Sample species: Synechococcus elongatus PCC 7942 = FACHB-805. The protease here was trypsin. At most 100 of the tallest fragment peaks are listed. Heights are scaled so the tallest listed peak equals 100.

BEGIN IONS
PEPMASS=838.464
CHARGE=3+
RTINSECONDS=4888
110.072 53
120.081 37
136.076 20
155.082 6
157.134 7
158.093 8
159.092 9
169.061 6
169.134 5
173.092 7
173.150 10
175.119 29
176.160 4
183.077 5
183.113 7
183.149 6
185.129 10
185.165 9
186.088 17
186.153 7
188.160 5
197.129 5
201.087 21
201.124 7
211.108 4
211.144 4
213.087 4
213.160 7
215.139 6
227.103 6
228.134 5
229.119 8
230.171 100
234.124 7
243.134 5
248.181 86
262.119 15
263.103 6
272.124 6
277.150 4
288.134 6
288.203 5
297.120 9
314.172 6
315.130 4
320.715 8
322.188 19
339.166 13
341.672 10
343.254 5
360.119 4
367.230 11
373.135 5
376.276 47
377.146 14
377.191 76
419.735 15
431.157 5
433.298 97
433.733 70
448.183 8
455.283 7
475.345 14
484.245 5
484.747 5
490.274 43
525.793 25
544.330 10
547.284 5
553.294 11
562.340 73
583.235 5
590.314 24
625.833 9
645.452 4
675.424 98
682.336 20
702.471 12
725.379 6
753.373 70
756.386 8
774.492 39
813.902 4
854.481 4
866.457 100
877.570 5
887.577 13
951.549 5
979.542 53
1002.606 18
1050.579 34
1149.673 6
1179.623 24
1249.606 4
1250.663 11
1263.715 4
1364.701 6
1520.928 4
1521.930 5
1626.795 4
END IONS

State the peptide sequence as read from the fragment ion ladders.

The 3+ precursor at m/z 838.464 corresponds to a neutral mass of 2512.370 Da.

y ladder, read from the C-terminal end, beginning with water plus a proton (19.018):
y1 376.276: +357.258 = K(+229.16)
y2 433.298: +57.022 = G
y3 562.340: +129.042 = E
y4 675.424: +113.084 = L/I
y5 774.492: +99.068 = V
y6 887.577: +113.085 = L/I
y7 1002.606: +115.029 = D
y8 1149.673: +147.067 = F
y9 1263.715: +114.042 = N
From the final y ion to the full peptide (MH+): 1249.66 = an unread stretch

The b series goes from the N-terminus, and its starting value is a proton (1.007):
b1 367.230: +366.223 = H with the terminal +229.16
b? 553.294: +186.064 = perhaps W, or A + D, or E + G (order unknown)
b? 682.336: +129.042 = E
b? 753.373: +71.037 = A
b? 866.457: +113.084 = L/I
b? 979.542: +113.085 = L/I
b? 1050.579: +71.037 = A
b? 1179.623: +129.044 = E
b? 1250.663: +71.040 = A
b? 1364.701: +114.038 = N
b? 1626.795: +262.094 = perhaps D + F, or M + M (order unknown)

Reading, N- to C-terminus: [+229.1629]-H<186.064>EALLAEANFDLVLEGK[+229.1629] (unresolved stretches are given as masses). I and L are not distinguished.

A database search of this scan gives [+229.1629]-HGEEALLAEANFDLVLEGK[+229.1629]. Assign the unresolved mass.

GE accounts for the 186.064 gap (calc. 186.064).
The peptide's calculated mass is 2512.358 Da.

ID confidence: confident, 99%
Annotation: y1 (376.276), y2 (433.298), y3 (562.340), y4 (675.424), y5 (774.492), y6 (887.577), y7 (1002.606), y8 (1149.673), y9 (1263.715), b1 (367.230), b3 (553.294), b3^2 (277.150), b4 (682.336), b4^2 (341.672), b5 (753.373), b5^2 (377.191), b6 (866.457), b6^2 (433.733), b7 (979.542), b7^2 (490.274), b8 (1050.579), b8^2 (525.793), b9 (1179.623), b9^2 (590.314), b10 (1250.663), b10^2 (625.833), b11 (1364.701), b12^2 (756.386), b13 (1626.795), b13^2 (813.902), y3-18 (544.330), a5 (725.379), a7 (951.549), int AL-28 (157.134), int AN-28 (158.093), int EA-28 (173.092), int EA-18 (183.077), int AL (185.129), int LV-28 (185.165), int AN (186.088), int EA (201.087), int DL-28 (201.124), int LV (213.160), int LE-28 (215.139), int DL (229.119), int NF-28 (234.124), int LE (243.134), int NF (262.119), int FD (263.103), int AEA (272.124), int EAN-18 (297.120), int EAL (314.172), int EAN (315.130), int NFD (377.146), int ANFD (448.183), int LVLE (455.283), immonium H (110.072), immonium F (120.081), cleaved tag (230.171)